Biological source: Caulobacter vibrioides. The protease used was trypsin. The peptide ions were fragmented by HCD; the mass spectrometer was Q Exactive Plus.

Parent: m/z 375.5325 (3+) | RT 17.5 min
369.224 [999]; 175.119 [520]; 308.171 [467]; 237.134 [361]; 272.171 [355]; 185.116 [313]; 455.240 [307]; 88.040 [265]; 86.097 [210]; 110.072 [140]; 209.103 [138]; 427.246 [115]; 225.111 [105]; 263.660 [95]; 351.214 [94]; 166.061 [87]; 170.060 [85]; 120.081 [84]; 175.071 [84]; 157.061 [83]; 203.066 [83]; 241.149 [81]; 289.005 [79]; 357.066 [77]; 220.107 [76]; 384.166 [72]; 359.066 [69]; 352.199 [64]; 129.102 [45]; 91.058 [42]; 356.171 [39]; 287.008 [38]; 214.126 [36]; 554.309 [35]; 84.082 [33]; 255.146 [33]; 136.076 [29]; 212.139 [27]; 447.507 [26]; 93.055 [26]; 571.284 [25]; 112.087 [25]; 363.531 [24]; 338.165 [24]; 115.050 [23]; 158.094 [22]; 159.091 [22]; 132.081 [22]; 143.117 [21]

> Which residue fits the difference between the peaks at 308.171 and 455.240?
With a residue mass of 147.068, phenylalanine (F) matches the gap of 147.069.

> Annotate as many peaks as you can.
175.119 = y1 +R, 272.171 = y2 +P, 369.224 = y3 +P, 185.116 = y3²⁺, 571.284 = y5 +SD, 237.134 = b2 +VH, 308.171 = b3 +A, 455.240 = b4 +F, 554.309 = b5 +V, 158.094 = y1-NH3, 255.146 = y2-NH3, 351.214 = y3-H2O, 352.199 = y3-NH3, 427.246 = a4, 175.071 = int(SD-CO), 203.066 = int(SD), 209.103 = int(HA), 356.171 = int(HAF), 88.040 = D immonium, 110.072 = H immonium, 112.087 = R-NH3 immonium, 120.081 = F immonium

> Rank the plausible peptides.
{"VHAFVSDPPR": "almost certain"}